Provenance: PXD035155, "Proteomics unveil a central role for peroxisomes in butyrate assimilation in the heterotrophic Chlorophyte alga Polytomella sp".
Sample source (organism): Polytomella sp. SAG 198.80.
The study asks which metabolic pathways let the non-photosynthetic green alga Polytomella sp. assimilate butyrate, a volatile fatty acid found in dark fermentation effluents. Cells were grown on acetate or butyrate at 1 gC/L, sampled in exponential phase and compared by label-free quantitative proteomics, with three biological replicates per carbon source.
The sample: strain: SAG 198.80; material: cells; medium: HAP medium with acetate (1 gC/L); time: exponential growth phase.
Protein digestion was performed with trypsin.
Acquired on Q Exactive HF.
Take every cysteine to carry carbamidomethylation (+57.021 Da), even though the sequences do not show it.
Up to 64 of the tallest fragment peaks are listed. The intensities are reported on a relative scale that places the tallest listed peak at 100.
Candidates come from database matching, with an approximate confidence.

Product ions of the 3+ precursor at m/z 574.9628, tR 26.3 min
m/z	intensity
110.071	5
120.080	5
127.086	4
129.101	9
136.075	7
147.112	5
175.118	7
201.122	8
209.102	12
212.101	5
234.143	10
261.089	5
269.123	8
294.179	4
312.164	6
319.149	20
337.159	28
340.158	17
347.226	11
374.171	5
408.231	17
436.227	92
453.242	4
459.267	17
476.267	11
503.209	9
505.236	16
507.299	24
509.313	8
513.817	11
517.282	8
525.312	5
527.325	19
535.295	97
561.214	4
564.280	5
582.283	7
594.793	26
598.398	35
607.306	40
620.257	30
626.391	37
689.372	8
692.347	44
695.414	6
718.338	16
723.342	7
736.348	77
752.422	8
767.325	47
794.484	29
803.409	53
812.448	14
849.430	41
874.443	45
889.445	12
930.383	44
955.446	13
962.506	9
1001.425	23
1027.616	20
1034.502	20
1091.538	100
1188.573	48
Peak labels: 110.071 immonium H | 129.101 y1-18 | 147.112 y1 | 201.122 int. LS | 209.102 b2 | 212.101 int. PGG | 234.143 y2 | 261.089 int. EM | 269.123 int. PGGG | 319.149 b3-18 | 337.159 b3 | 340.158 int. PGGGA | 347.226 y3 | 374.171 int. IEM | 408.231 a4 | 436.227 b4 | 453.242 int. PGGGAI | 476.267 y4 | 503.209 int. IEME | 507.299 a5 | 517.282 b5-18 | 535.295 b5 | 594.793 y12(2+) | 607.306 y5 | 689.372 b7 | 718.338 y6-18 | 736.348 y6 | 803.409 b9 | 849.430 y7 | 874.443 b10 | 1034.502 y10 | 1091.538 y11 | 1188.573 y12
Peptide call: HAQVVPGGGAIEMELSK
Conf.: secure
Mods: none
Chemical formula: C74H123N21O24S
Calculated mass: 1721.8771 Da
Precursor mass error: -6.1 ppm
Matched intensity: 64%
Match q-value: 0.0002
From protein: T-complex protein 1 subunit eta (PPAR00522_LOCUS4952, A0A7S0UPR3)
Position in protein: 408-424
Observed mass: 1721.867 Da
Residues whose order the peaks leave open: H1-A2